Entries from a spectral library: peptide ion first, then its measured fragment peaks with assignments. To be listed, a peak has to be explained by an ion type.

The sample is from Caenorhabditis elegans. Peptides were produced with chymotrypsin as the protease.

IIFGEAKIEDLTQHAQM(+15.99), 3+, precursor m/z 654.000
166.053 105 y1
199.181 999 a2
200.103 48 internal-AQ
200.140 155 internal-AK
205.097 149 internal-FG
209.104 61 internal-HA
227.176 289 b2
258.109 90 internal-GEA
276.102 64 y2-H2O
294.112 89 y2
334.140 203 internal-FGE
337.162 54 internal-QHA
365.150 61 y3
405.178 188 internal-FGEA
438.210 119 y4-CH4SO
502.209 208 y4
630.267 38 y5
731.315 126 y6
780.401 40 y7-CH4SO
844.401 86 y7
895.429 49 y8-CH4SO
959.426 119 y8
1024.470 109 y9-CH4SO
1070.460 61 y9-H2O
1088.469 214 y9
1137.555 150 y10-CH4SO
1183.542 38 y10-H2O
1201.552 240 y10
1265.650 60 y11-CH4SO
1329.651 83 y11
1400.684 63 y12
1522.753 43 y14-CH4SO
1586.756 93 y14
1669.824 92 y15-CH4SO
1716.802 63 y15-NH3
1733.819 177 y15
Probability: 99%